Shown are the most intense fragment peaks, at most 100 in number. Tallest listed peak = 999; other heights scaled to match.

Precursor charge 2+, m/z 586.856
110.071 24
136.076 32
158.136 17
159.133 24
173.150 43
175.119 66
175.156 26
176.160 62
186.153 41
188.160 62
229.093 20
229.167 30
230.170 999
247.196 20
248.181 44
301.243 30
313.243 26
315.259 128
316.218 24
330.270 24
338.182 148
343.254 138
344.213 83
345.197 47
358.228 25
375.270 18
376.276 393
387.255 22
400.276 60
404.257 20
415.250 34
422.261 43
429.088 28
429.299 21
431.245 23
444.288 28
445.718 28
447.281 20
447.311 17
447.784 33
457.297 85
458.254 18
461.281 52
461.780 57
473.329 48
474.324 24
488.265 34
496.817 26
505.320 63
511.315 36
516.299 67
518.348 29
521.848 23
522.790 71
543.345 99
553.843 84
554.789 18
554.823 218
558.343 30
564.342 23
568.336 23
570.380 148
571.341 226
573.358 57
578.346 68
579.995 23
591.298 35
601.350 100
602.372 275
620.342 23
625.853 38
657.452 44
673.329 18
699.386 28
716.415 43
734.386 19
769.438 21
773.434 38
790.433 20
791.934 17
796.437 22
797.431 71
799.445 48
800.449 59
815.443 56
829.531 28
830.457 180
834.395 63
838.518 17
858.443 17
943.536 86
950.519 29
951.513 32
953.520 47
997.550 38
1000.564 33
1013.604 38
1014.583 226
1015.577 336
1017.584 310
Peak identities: 376.276 = y1 +K[TMT6plex] | 505.320 = y2 +E | 602.372 = y3 +P | 716.415 = y4 +N | 773.434 = y5 +G | 830.457 = y6 +G | 343.254 = b1 +[TMT6plex]-L | 400.276 = b2 +G | 457.297 = b3 +G | 571.341 = b4 +N | 797.431 = b6 +PE | 699.386 = y4-NH3 | 315.259 = a1 | 429.299 = a3 | 543.345 = a4 | 769.438 = a6 | 578.346 = precursor-NH3++ | 229.093 = int(GGN) | 230.170 = cleaved tag
Candidates, best first:
- [TMT6plex]-LGGNPEK[TMT6plex] (99%)
Calculated mass: 1171.6967 Da; Explained intensity: 42%; Cleavages seen: 6 of 6; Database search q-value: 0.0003; Protein match: Cytoplasmic aconitate hydratase (Aco1, Q63270); Precursor neutral mass: 1171.697 Da; Order not fixed by the main ion series: none

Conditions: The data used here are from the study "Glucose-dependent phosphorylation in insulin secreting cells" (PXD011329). The analysed material came from Rattus norvegicus. Experimental condition: strain: INS-1E; material: cell lysate; medium: Krebs-Ringer bicarbonate HEPES buffer; multiplexed conditions: high glucose 16.7 mM and low glucose 2.5 mM at 5, 30 and 60 min. Digestion: trypsin. The measurements were made on LTQ Orbitrap Elite.